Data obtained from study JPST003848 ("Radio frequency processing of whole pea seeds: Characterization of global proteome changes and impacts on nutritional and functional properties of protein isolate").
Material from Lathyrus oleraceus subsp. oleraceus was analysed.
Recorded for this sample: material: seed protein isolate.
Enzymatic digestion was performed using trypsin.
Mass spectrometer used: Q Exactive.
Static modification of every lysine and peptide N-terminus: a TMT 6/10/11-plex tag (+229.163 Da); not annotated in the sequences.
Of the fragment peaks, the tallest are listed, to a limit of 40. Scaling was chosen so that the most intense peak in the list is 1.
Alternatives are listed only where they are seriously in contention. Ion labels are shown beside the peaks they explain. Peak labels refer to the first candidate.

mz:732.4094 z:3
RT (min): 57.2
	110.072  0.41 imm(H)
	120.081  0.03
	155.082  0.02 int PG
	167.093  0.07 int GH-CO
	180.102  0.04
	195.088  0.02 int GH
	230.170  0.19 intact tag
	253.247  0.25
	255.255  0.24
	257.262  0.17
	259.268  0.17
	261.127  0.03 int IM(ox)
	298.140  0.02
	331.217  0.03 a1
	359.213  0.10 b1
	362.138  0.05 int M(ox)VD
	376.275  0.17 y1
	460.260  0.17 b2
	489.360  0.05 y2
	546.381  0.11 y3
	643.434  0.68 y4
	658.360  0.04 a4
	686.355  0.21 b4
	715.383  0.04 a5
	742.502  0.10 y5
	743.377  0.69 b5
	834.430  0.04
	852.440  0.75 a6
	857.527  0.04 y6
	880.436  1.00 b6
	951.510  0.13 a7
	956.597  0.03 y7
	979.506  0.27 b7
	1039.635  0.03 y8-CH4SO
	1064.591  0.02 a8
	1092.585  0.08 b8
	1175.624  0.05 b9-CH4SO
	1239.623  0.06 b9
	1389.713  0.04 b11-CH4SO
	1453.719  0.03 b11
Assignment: ETPEGHVIM(ox)VDVPGLK
Confidence in the match: firm, 99%
Mods: oxidation on M9; Error: -0.4 ppm